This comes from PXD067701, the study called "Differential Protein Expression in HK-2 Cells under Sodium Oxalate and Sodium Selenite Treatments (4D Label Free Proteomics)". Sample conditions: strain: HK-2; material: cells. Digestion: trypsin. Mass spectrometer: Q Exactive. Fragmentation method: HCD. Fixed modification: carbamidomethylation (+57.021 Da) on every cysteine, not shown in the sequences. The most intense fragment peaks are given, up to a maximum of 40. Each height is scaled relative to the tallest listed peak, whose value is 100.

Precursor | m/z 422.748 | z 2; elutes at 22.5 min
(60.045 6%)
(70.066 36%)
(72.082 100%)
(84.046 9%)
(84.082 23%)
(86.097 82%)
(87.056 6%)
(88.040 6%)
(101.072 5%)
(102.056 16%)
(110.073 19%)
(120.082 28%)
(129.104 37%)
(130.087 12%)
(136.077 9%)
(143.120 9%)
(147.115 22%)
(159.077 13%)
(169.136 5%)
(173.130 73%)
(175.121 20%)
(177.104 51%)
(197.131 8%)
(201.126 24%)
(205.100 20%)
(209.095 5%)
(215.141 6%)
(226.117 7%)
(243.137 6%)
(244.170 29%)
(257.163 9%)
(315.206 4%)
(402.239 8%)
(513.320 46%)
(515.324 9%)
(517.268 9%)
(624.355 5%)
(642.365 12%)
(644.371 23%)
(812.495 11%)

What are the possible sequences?
#1 SLEISAPK (0.99)

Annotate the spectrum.
86.097 [L/I immonium]; 173.130 [a2]; 129.104 [y1-H2O]; 70.066 [P immonium]; 244.170 [y2]; 201.126 [b2]; 644.371 [y6]; 84.082 [K-NH3 immonium]; 147.115 [y1]; 102.056 [E immonium]; 130.087 [y1-NH3]; 515.324 [y5]; 84.046 [E-H2O immonium]; 402.239 [y4]; 60.045 [a1]; 315.206 [y3]